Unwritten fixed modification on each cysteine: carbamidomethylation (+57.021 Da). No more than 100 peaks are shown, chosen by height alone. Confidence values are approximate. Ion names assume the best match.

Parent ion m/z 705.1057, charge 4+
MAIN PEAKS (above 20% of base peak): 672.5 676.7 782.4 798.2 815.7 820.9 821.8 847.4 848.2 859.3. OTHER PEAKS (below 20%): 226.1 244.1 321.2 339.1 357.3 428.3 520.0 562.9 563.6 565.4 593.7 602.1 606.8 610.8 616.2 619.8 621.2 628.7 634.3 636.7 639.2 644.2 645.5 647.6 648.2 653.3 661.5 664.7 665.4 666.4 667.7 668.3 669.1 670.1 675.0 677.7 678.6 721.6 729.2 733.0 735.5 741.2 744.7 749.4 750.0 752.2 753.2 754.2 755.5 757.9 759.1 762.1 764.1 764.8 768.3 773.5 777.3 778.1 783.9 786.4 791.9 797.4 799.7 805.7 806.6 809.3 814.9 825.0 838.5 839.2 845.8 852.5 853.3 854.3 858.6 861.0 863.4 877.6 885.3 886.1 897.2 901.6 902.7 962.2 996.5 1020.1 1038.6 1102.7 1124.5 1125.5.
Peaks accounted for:
244.1,b2
357.3,b3
428.3,b4
616.2,b6
645.5,y5
749.4,y13^2+
764.1,y20^3+
773.5,y6
797.4,y21^3+
901.6,y7
902.7,y7 iso1
996.5,b9
1038.6,y8
1124.5,b10
Top candidate: DKIATSYGCKPVAGMLSHQQEREVI, 99%
Mods: only the fixed ones
Formula: C120H197N35O39S2
Theoretical neutral mass: 2816.3949 Da
Mass error: -0.4 ppm
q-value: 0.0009
Taxon: Schizosaccharomyces pombe
Order not shown by the fragments: D1-K2, Y7-C9, P11-V12, A13-S17, E21-I25

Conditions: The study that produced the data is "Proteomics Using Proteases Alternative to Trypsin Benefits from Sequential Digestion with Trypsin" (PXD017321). Organism of origin: Schizosaccharomyces pombe OY26. Conditions of this sample: strain: oy26; material: whole cell lysate; extract: in-gel digest with AspN. For digestion, Asp-N was used. Note that the data were acquired on LTQ Orbitrap Elite with CID fragmentation. Expect fragment mass errors of up to 0.5 m/z.